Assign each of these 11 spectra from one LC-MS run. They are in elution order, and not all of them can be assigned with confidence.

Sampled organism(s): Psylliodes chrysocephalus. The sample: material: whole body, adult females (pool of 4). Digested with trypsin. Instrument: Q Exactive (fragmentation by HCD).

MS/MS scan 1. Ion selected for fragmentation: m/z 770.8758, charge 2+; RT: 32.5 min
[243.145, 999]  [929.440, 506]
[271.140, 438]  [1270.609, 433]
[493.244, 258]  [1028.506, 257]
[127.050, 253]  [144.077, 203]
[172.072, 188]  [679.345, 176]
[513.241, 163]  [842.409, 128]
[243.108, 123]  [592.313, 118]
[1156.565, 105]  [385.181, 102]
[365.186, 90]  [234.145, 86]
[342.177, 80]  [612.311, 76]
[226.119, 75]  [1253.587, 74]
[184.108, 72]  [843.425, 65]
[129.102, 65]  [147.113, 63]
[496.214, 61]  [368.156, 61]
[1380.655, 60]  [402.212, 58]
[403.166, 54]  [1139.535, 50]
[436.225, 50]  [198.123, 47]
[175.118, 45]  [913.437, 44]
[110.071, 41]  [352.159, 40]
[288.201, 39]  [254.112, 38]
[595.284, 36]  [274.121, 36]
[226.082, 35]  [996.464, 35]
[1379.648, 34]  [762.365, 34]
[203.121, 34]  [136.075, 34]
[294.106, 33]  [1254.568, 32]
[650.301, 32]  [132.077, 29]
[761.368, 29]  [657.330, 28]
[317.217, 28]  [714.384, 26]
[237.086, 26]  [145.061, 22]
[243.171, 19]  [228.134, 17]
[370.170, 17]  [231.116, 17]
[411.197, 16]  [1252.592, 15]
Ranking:
1. [Carbamidomethyl]-NVNQVSYSVGAMSK	0.50
Identified fragments: 243.145 (a2+) | 929.440 (y9+) | 271.140 (b2+) | 1270.609 (y12+) | 493.244 (y5+) | 1028.506 (y10+) | 144.077 (a1+) | 172.072 (b1+) | 679.345 (y7+) | 513.241 (b4+) | 842.409 (y8+) | 243.108 (internal-NQ) | 592.313 (y6+) | 1156.565 (y11+) | 385.181 (b3+) | 365.186 (y3+) | 234.145 (y2+) | 342.177 (internal-VNQ) | 612.311 (b5+) | 1253.587 (y12-NH3+) | 129.102 (y1-H2O+) | 147.113 (y1+) | 496.214 (b4-NH3+) | 368.156 (b3-NH3+) | 1139.535 (y11-NH3+) | 436.225 (y4+) | 254.112 (b2-NH3+) | 595.284 (b5-NH3+) | 762.365 (parent-NH3++) | 136.075 (imm. Y) | 228.134 (internal-QV) | 1252.592 (y12-H2O+)

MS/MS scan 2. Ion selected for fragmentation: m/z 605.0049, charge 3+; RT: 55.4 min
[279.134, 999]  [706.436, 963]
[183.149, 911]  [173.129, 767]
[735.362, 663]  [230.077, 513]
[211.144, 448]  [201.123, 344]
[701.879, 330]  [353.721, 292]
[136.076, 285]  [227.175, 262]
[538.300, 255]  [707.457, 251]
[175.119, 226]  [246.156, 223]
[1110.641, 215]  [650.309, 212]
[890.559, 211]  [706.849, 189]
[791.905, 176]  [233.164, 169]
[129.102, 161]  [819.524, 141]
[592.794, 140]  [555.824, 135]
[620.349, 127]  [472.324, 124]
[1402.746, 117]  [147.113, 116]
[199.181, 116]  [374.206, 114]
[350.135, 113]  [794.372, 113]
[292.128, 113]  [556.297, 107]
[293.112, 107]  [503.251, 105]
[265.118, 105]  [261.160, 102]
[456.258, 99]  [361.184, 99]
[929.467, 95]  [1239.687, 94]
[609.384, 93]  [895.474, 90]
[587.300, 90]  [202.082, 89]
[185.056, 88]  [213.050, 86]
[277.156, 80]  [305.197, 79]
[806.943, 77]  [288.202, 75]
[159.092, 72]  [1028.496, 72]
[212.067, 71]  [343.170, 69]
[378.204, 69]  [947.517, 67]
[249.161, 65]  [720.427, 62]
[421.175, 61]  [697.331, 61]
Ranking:
1. TVPIYEGYALPHAILR	0.99
Precursor mass error: -0.3 ppm
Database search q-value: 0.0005
Order not shown by the fragments: T1-V2, P3-I4, G7-Y8, A13-I14
Identified fragments: 706.436 (y6+) | 173.129 (a2+) | 201.123 (b2+) | 701.879 (y12++) | 353.721 (y6++) | 136.076 (imm. Y) | 538.300 (y14+++) | 175.119 (y1+) | 1110.641 (y10+) | 890.559 (y8+) | 819.524 (y7+) | 555.824 (y10++) | 620.349 (y11++) | 472.324 (y4+) | 1402.746 (y12+) | 374.206 (internal-PIY) | 350.135 (internal-YEG) | 292.128 (internal-GYA) | 503.251 (internal-PIYE) | 1239.687 (y11+) | 609.384 (y5+) | 305.197 (y5++) | 806.943 (y14++) | 288.202 (y2+) | 421.175 (internal-EGYA)

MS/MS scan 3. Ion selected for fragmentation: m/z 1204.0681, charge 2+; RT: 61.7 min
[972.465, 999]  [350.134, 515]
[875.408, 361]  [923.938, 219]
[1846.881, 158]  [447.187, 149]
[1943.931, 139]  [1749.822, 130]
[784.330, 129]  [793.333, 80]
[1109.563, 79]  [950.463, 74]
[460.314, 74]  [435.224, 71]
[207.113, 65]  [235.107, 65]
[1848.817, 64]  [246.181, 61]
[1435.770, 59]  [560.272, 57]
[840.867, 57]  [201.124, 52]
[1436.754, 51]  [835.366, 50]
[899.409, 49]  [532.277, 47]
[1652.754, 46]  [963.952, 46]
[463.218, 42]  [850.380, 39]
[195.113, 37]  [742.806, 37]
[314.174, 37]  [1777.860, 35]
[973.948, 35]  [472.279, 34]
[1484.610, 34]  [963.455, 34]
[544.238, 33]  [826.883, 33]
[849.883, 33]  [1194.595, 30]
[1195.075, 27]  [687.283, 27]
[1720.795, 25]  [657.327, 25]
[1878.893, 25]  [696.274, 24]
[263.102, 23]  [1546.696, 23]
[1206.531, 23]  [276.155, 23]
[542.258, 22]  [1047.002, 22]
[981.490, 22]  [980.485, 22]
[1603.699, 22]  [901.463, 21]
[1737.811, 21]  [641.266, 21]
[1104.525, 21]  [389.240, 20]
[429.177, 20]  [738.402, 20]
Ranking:
1. SFDIPPPPMEADHAYYDTIVK as its M+1 isotope	0.99
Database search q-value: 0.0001
Order not shown by the fragments: S1-F2, P8-D12, H13-A14, Y16-D17, T18-I19, V20-K21
Identified fragments: 972.465 (y17++) | 350.134 (b3+) | 875.408 (y15++) | 923.938 (y16++) | 1846.881 (y16+) | 1943.931 (y17+) | 1749.822 (y15+) | 1109.563 (y9+) | 460.314 (y4+) | 435.224 (a4+) | 207.113 (a2+) | 235.107 (b2+) | 246.181 (y2+) | 560.272 (b5+) | 532.277 (a5+) | 1652.754 (y14+) | 963.952 (y17-NH3++) | 463.218 (b4+) | 195.113 (internal-PP) | 963.455 (y17-H2O++) | 826.883 (y14++) | 657.327 (b6+) | 263.102 (internal-FD) | 542.258 (b5-H2O+) | 901.463 (y7+) | 429.177 (internal-PMEA) | 738.402 (y6+)

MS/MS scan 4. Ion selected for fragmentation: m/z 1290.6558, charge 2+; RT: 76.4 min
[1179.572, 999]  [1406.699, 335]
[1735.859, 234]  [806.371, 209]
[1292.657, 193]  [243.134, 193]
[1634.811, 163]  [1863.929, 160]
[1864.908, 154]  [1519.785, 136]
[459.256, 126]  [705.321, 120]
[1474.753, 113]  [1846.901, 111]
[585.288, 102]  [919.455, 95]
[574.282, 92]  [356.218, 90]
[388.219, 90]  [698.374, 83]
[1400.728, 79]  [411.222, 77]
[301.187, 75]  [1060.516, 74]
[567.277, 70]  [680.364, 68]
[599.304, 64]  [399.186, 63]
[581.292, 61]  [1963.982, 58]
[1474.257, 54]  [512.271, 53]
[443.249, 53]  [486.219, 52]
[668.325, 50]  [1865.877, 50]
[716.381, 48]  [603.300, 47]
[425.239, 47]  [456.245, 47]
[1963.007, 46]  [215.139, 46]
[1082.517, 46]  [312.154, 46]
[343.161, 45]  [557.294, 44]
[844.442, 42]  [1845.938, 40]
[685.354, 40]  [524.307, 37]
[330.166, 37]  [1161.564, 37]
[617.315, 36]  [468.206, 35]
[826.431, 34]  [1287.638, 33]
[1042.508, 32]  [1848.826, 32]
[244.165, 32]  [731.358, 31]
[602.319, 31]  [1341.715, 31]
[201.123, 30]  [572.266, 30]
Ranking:
1. IELSSSVQTDINLPYLTMDASGPK as its M+1 isotope	0.99
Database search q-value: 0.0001
Order not shown by the fragments: I1-E2, P23-K24
Identified fragments: 1179.572 (y11+) | 1406.699 (y13+) | 1735.859 (y16+) | 806.371 (y8+) | 1292.657 (y12+) | 243.134 (b2+) | 1634.811 (y15+) | 1863.929 (y17+) | 1519.785 (y14+) | 459.256 (y5+) | 705.321 (y7+) | 1846.901 (y17-NH3+) | 919.455 (y9+) | 574.282 (y6+) | 356.218 (b3+) | 388.219 (y4+) | 698.374 (b7-H2O+) | 1400.728 (b13+) | 301.187 (y3+) | 1060.516 (b10+) | 599.304 (b6-H2O+) | 512.271 (b5-H2O+) | 443.249 (b4+) | 716.381 (b7+) | 425.239 (b4-H2O+) | 456.245 (internal-DINL) | 215.139 (a2+) | 1082.517 (y10+) | 312.154 (internal-ELS-H2O) | 343.161 (internal-DIN) | 844.442 (b8+) | 330.166 (internal-ELS) | 1161.564 (y11-H2O+) | 617.315 (b6+) | 826.431 (b8-H2O+) | 1287.638 (b12+) | 1042.508 (b10-H2O+) | 244.165 (y2+) | 201.123 (internal-LS)

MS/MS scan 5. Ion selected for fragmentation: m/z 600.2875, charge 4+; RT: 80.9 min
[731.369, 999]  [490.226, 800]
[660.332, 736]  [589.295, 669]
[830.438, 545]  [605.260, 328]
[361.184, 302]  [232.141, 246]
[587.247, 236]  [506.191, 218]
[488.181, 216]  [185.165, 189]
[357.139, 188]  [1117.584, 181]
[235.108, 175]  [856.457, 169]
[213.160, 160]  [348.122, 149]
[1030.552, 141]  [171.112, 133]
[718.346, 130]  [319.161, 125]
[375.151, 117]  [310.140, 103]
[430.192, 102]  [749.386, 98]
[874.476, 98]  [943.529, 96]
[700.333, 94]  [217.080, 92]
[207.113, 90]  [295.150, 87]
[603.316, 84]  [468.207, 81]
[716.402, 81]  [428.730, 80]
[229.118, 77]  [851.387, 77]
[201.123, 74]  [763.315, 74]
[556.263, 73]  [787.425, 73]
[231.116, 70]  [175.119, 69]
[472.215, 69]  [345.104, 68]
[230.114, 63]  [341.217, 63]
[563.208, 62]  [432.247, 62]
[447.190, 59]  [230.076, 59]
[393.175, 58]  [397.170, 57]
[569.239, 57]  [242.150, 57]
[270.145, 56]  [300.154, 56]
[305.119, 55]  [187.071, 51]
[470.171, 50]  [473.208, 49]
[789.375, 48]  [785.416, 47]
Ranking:
1. SASEMVLADDNFSSIVAAVEEGR as its M+1 isotope	0.98
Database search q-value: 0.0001
Order not shown by the fragments: S1-E4, D9-F12
Identified fragments: 731.369 (y7+) | 490.226 (y4+) | 660.332 (y6+) | 589.295 (y5+) | 830.438 (y8+) | 605.260 (b6+) | 361.184 (y3+) | 232.141 (y2+) | 587.247 (b6-H2O+) | 506.191 (b5+) | 488.181 (b5-H2O+) | 185.165 (internal-VL-CO) | 357.139 (b4-H2O+) | 1117.584 (y11+) | 235.108 (internal-FS) | 213.160 (internal-VL) | 348.122 (internal-SEM) | 1030.552 (y10+) | 171.112 (internal-VA) | 718.346 (b7+) | 375.151 (b4+) | 943.529 (y9+) | 700.333 (b7-H2O+) | 217.080 (internal-SE) | 207.113 (internal-FS-CO) | 295.150 (y5++) | 229.118 (internal-VE) | 201.123 (internal-SI) | 231.116 (internal-MV) | 175.119 (y1+) | 472.215 (y4-H2O+) | 345.104 (internal-DDN) | 341.217 (internal-VAAV) | 447.190 (internal-SEMV) | 230.076 (internal-DN) | 242.150 (internal-VAA) | 300.154 (internal-LAD) | 187.071 (internal-AD) | 789.375 (b8+)

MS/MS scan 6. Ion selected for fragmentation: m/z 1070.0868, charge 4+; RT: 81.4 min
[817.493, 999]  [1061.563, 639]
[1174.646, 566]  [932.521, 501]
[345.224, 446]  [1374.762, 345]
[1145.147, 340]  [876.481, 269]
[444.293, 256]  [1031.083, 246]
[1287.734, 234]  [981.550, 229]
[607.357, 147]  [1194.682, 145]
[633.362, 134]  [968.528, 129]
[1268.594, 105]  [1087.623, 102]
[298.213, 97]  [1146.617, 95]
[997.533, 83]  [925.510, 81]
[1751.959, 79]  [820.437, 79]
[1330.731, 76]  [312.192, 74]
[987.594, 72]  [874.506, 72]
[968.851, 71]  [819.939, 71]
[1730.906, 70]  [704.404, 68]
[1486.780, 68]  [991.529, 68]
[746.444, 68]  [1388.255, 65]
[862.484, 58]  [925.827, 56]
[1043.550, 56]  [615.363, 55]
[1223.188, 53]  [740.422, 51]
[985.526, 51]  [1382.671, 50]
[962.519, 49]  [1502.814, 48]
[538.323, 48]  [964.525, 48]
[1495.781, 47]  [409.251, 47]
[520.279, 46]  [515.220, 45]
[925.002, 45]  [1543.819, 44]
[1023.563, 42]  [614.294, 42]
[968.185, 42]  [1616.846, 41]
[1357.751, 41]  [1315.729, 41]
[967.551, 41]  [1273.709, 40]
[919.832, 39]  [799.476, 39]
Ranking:
1. LALYTALAGIKPHEC[Carbamidomethyl]LPIVLDVGTNNQSLLEDPLYVGLR as its M+1 isotope	0.90
2. LALYTALAGIKPHEC[Carbamidomethyl]LPIVLDVGTNN[Deamidated]QSLLEDPLYVGLR	0.05
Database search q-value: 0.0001
Order not shown by the fragments: L1-L3, Y4-A6, K11-C15, P33-L34, G37-R39
Identified fragments under the best match: 817.493 (b8+) | 1061.563 (y9+) | 1174.646 (y10+) | 932.521 (y8+) | 345.224 (y3+) | 1374.762 (y12+) | 1145.147 (b21++) | 876.481 (b16++) | 444.293 (y4+) | 1031.083 (b19++) | 1287.734 (y11+) | 981.550 (b18++) | 607.357 (y5+) | 1194.682 (b22++) | 633.362 (b6+) | 1087.623 (b20++) | 298.213 (b3+) | 925.510 (b26+++) | 1751.959 (b16+) | 820.437 (b15++ isotope) | 1330.731 (b25++) | 987.594 (b10+) | 874.506 (b9+) | 819.939 (b15++) | 1730.906 (y15+) | 1486.780 (b28-NH3++) | 746.444 (b7+) | 1043.550 (y9-H2O+) | 1223.188 (b23++) | 985.526 (y18-H2O++) | 1502.814 (y13+) | 538.323 (internal-PIVLD) | 409.251 (y7++) | 925.002 (b17++) | 968.185 (b27+++) | 1616.846 (y14+) | 1357.751 (y12-NH3+) | 1273.709 (b24++) | 799.476 (b8-H2O+)

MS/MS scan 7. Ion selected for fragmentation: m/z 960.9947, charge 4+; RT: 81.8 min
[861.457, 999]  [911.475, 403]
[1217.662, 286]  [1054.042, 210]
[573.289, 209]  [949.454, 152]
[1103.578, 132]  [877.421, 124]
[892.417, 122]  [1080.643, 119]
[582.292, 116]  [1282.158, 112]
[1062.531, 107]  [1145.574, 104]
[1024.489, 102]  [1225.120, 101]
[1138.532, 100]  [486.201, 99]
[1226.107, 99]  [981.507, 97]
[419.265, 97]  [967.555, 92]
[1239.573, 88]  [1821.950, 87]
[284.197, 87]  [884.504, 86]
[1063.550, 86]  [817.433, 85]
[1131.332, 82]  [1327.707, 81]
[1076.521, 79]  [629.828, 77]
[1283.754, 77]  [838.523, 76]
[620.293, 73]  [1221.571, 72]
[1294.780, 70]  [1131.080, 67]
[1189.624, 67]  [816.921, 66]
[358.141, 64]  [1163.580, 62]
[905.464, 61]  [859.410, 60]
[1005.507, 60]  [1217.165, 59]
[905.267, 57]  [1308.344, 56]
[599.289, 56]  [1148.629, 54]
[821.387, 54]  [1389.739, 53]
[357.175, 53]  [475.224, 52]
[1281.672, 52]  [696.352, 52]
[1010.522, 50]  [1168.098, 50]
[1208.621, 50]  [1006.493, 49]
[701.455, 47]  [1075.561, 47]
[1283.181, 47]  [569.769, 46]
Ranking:
1. GLHEAAQNAGITILNEVGLDPGIDHLLALEC[Carbamidomethyl]IEDVK as its M+3 isotope	0.75
2. GLHEAAQNAGITILN[Deamidated]EVGLDPGIDHLLALEC[Carbamidomethyl]IEDVK as its M+2 isotope	0.15
Identified fragments under the best match: 911.475 (y16++) | 1054.042 (y19++) | 573.289 (b12-H2O++) | 949.454 (b10+) | 1103.578 (y20++) | 892.417 (b9+) | 582.292 (b12++) | 1062.531 (b11+) | 1145.574 (b12-H2O+) | 1225.120 (y22++) | 1821.950 (y16+) | 1076.521 (y9+) | 629.828 (b13-H2O++) | 1189.624 (y10+) | 816.921 (b16++) | 1163.580 (b12+) | 1005.507 (y8+) | 821.387 (b8+) | 1389.739 (b14+) | 357.175 (internal-LNE) | 475.224 (b10++) | 1281.672 (y23++) | 1168.098 (y21++)

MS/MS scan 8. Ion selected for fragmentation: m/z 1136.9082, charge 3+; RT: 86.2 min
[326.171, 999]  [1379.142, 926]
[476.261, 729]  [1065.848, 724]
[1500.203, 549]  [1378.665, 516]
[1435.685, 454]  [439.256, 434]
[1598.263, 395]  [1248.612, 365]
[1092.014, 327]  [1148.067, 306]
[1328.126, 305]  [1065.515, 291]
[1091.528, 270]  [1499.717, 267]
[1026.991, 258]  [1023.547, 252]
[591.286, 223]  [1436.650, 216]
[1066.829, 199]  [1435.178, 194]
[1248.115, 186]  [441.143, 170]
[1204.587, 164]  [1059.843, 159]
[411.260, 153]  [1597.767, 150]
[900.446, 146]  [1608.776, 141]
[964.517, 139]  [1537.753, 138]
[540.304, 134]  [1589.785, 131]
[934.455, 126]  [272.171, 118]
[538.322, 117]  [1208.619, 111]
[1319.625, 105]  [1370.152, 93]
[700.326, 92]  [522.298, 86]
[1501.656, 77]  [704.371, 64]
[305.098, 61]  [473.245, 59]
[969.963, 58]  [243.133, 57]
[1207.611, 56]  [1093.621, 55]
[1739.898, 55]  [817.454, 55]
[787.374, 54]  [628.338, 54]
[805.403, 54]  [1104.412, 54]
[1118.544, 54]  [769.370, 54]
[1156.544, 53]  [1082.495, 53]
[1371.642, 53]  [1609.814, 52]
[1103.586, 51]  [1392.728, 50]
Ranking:
1. IVPVEITC[Carbamidomethyl]SLLENAMQASENDKFLIDGFPR as its M+2 isotope	0.99
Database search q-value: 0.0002
Order not shown by the fragments: I1-V2, P3-V4, M15-Q16, S18-K22, G27-F28, P29-R30
Identified fragments: 326.171 (internal-PVE) | 476.261 (y4+) | 1065.848 (y28+++ isotope) | 1378.665 (y24++) | 1435.685 (y25++ isotope) | 439.256 (internal-PVEI) | 1598.263 (y28++ isotope) | 1248.612 (y22++ isotope) | 1148.067 (y20++) | 1328.126 (y23++) | 1065.515 (y28+++) | 1091.528 (y19++) | 1499.717 (y26++) | 1026.991 (y18++) | 591.286 (y5+) | 1435.178 (y25++) | 1248.115 (y22++) | 1204.587 (y21++) | 1597.767 (y28++) | 1608.776 (y14+) | 964.517 (y8+) | 1537.753 (y13+) | 540.304 (internal-PVEIT) | 934.455 (y16++) | 272.171 (y2+) | 538.322 (b5+) | 1319.625 (y23-NH3++) | 1370.152 (y24-NH3++) | 704.371 (y6+) | 969.963 (y17++) | 817.454 (y7+) | 1082.495 (y19-H2O++)

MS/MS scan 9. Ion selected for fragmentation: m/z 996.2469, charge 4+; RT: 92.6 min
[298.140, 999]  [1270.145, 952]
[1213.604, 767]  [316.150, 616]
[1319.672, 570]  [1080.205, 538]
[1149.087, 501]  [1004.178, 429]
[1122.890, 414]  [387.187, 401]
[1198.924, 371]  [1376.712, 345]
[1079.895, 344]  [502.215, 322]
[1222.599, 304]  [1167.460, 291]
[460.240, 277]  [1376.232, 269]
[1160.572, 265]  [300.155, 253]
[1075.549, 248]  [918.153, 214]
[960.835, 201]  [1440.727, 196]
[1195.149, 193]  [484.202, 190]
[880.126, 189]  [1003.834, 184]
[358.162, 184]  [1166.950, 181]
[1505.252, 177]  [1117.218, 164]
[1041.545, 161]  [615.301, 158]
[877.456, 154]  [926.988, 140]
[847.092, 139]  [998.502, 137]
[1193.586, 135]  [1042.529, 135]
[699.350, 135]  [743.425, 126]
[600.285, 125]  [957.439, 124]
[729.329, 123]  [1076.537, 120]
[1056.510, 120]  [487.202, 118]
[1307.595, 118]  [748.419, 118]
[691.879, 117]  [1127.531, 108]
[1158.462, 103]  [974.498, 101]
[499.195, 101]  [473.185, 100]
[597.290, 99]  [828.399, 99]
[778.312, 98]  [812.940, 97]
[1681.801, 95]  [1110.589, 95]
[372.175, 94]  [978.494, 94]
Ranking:
1. DSLADLEDLEELVIEFC[Carbamidomethyl]HVEEIRPEAISNVPMLR as its M+1 isotope	0.99
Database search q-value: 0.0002
Order not shown by the fragments: D1-L3, C17-H18, R23-N29, V30-R34
Identified fragments: 298.140 (b3-H2O+) | 1270.145 (y21++) | 1213.604 (y20++) | 316.150 (b3+) | 1319.672 (y22++) | 1149.087 (y19++) | 1122.890 (b29+++) | 387.187 (b4+) | 1198.924 (y30+++) | 1079.895 (y27+++) | 502.215 (b5+) | 1222.599 (y31+++) | 1376.232 (y23++) | 1160.572 (y29+++) | 300.155 (internal-LAD) | 1075.549 (y18++) | 960.835 (y24+++) | 1440.727 (y24++) | 484.202 (b5-H2O+) | 880.126 (y22+++) | 1003.834 (y25+++) | 358.162 (internal-DLE) | 1505.252 (y25++) | 1041.545 (y26+++) | 615.301 (b6+) | 877.456 (y15++) | 926.988 (y16++) | 847.092 (y21+++) | 487.202 (internal-EDLE) | 748.419 (y13++) | 691.879 (y12++) | 473.185 (internal-DLED) | 597.290 (b6-H2O+) | 812.940 (y14++) | 372.175 (internal-LEE)

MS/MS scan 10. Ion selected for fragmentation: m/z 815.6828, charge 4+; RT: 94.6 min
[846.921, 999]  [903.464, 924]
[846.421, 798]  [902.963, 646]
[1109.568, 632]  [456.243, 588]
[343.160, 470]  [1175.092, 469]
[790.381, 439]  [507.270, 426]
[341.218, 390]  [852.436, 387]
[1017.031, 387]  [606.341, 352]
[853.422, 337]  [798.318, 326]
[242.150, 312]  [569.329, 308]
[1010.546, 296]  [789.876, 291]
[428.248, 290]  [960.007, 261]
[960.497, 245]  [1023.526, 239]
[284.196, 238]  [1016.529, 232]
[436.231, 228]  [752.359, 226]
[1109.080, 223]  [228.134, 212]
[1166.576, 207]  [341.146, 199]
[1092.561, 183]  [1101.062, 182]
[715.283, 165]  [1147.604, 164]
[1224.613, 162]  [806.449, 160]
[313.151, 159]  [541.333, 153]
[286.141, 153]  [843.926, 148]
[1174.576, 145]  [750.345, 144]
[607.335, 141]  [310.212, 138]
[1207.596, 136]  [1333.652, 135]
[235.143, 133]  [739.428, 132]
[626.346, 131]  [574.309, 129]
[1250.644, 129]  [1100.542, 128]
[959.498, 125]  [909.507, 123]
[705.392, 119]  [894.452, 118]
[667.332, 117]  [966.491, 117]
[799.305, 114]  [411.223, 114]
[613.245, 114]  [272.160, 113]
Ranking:
1. GDIGLIGLAVMGQNLILNMADHGFTVVAFNR as its M+3 isotope	0.85
2. GDIGLIGLAVMGQN[Deamidated]LILNMADHGFTVVAFNR as its M+2 isotope	0.10
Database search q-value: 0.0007
Order not shown by the fragments: G1-I3, A9-V10, G12-Q13, N18-M19, A20-D21, G23-F24, F29-R31
Identified fragments under the best match: 846.921 (y15++ isotope) | 903.464 (y16++ isotope) | 846.421 (y15++) | 902.963 (y16++) | 456.243 (b5+) | 343.160 (b4+) | 790.381 (y14++ isotope) | 507.270 (y4+) | 341.218 (internal-NLI) | 1017.031 (y18++ isotope) | 606.341 (y5+) | 242.150 (internal-GLA) | 569.329 (b6+) | 1010.546 (y9+) | 789.876 (y14++) | 428.248 (a5+) | 960.007 (y17++ isotope) | 284.196 (internal-IGL) | 1016.529 (y18++) | 436.231 (y3+) | 1109.080 (y20++) | 1147.604 (y10+) | 806.449 (y7+) | 541.333 (a6+) | 286.141 (b3+) | 1174.576 (y21++) | 1333.652 (y12+) | 739.428 (b8+) | 626.346 (b7+) | 574.309 (y10++) | 1250.644 (y23-H2O++) | 1100.542 (y20-NH3++) | 959.498 (y17++) | 705.392 (y6+) | 894.452 (y16-NH3++) | 667.332 (y12++)

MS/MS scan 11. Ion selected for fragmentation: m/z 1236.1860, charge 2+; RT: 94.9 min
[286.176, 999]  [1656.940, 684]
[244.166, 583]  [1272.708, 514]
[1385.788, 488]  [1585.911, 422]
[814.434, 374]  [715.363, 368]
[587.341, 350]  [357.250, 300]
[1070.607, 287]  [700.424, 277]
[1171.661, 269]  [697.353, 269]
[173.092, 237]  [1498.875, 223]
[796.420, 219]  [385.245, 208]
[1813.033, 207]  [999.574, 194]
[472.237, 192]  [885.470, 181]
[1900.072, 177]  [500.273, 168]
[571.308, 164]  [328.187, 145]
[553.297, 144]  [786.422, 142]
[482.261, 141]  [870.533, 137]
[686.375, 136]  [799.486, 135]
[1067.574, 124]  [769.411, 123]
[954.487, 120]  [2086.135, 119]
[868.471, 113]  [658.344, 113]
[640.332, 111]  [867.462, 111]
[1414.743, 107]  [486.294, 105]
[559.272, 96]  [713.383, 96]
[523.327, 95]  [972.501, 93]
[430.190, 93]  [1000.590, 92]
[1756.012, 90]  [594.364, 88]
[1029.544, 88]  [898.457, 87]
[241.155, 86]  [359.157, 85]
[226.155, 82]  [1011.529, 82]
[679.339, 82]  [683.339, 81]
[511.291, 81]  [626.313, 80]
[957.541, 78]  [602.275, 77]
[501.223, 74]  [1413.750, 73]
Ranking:
1. TALVDASGVASLLTTAEAVITEIPK as its M+1 isotope	0.99
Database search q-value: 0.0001
Order not shown by the fragments: T1-A2, P24-K25
Identified fragments: 286.176 (b3+) | 1656.940 (y16+) | 244.166 (y2+) | 1272.708 (y12+) | 1385.788 (y13+) | 1585.911 (y15+) | 814.434 (b9+) | 715.363 (b8+) | 587.341 (y5+) | 357.250 (y3+) | 1070.607 (y10+) | 700.424 (y6+) | 1171.661 (y11+) | 697.353 (b8-H2O+) | 173.092 (b2+) | 1498.875 (y14+) | 796.420 (b9-H2O+) | 385.245 (b4+) | 1813.033 (y18+) | 999.574 (y9+) | 885.470 (b10+) | 1900.072 (y19+) | 500.273 (b5+) | 571.308 (b6+) | 328.187 (internal-LVD) | 553.297 (b6-H2O+) | 482.261 (b5-H2O+) | 870.533 (y8+) | 799.486 (y7+) | 1067.574 (b12-H2O+) | 954.487 (b11-H2O+) | 2086.135 (y21+) | 868.471 (b10-H2O+ isotope) | 658.344 (b7+) | 640.332 (b7-H2O+) | 867.462 (b10-H2O+) | 486.294 (y4+) | 972.501 (b11+) | 1756.012 (y17+) | 226.155 (y2-H2O+)